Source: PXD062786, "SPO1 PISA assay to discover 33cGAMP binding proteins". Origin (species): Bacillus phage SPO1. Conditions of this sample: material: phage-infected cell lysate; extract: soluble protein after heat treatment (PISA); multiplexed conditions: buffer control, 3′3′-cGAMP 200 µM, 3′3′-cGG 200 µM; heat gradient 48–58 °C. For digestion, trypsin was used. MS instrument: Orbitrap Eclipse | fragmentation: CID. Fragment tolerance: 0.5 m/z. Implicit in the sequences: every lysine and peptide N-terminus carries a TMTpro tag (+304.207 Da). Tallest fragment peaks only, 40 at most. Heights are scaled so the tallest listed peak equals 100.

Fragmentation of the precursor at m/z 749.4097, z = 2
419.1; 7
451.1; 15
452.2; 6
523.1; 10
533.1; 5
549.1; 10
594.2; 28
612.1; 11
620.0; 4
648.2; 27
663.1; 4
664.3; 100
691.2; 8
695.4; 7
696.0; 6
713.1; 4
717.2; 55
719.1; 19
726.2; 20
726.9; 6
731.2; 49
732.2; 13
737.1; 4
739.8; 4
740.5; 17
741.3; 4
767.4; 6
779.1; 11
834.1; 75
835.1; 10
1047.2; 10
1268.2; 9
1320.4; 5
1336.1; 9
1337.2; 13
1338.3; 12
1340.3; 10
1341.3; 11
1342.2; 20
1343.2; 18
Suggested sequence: NNGEN(+0.98)GGVK
Match probability: 95%
Modifications: deamidation on N5
Chemical formula: C50[13C]14H106N14[15N]4O22
Theoretical neutral mass: 1496.8080 Da
Mass error: -2.1 ppm
Bonds covered: 4 of 8
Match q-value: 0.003
Measured neutral mass: 1496.805 Da
Order not fixed by the main ion series: N2-E4, G6-V8
Fragment assignments: [(451.1, "y1"), (664.3, "y4"), (779.1, "y5"), (419.1, "b1"), (719.1, "b4"), (834.1, "b5"), (1047.2, "b8"), (691.2, "a4"), (452.2, "y1 isotope"), (835.1, "b5 isotope")]